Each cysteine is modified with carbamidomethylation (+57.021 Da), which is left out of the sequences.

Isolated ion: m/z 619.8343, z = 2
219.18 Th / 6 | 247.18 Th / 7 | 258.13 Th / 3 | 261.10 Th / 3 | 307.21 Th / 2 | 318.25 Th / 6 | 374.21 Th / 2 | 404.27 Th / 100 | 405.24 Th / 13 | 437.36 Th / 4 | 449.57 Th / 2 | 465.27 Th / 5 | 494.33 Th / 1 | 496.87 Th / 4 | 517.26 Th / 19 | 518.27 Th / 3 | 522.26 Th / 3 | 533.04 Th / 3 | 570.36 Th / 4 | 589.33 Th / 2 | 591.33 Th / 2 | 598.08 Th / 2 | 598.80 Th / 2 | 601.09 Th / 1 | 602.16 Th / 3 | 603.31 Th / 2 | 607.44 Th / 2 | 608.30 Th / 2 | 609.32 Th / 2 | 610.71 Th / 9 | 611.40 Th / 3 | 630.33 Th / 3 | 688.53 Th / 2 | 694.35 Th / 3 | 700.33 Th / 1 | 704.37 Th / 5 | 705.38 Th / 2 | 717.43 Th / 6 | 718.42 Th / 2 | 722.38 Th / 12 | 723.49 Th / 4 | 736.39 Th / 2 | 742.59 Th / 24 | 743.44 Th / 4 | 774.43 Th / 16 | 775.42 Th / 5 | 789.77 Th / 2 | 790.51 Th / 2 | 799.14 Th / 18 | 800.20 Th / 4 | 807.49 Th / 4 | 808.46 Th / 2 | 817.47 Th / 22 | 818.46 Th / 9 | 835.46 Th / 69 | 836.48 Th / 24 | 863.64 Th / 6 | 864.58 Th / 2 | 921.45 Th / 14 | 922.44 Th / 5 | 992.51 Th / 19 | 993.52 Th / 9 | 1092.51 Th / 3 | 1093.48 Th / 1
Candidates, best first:
* VFAFGSLIPCK 99%
Bond coverage: 9 of 10; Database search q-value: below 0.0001; Order taken from the database: P9-C10
Peaks accounted for:
* 219.18 = a2
* 247.18 = b2
* 318.25 = b3
* 404.27 = y3
* 405.24 = y3 M+1
* 437.36 = a4
* 465.27 = b4
* 496.87 = y9^2
* 517.26 = y4
* 518.27 = y4 M+1
* 522.26 = b5
* 570.36 = y10^2
* 591.33 = b6-H2O
* 609.32 = b6
* 610.71 = precursor-H2O^2
* 630.33 = y5
* 704.37 = b7-H2O
* 717.43 = y6
* 718.42 = y6 M+1
* 722.38 = b7
* 723.49 = b7 M+1
* 774.43 = y7
* 775.42 = y7 M+1
* 807.49 = a8
* 817.47 = b8-H2O
* 818.46 = b8-H2O M+1
* 835.46 = b8
* 836.48 = b8 M+1
* 921.45 = y8
* 922.44 = y8 M+1
* 992.51 = y9
* 993.52 = y9 M+1
* 1092.51 = b10
* 1093.48 = b10 M+1

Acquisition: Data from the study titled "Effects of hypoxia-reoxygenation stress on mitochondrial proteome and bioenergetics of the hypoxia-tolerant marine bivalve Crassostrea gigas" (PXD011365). Origin (species): Magallana gigas. Sample conditions: material: gill mitochondria; extract: phosphoprotein-enriched mitochondrial proteins. The enzyme used for digestion was trypsin. Fragment m/z values are accurate only to about 0.5.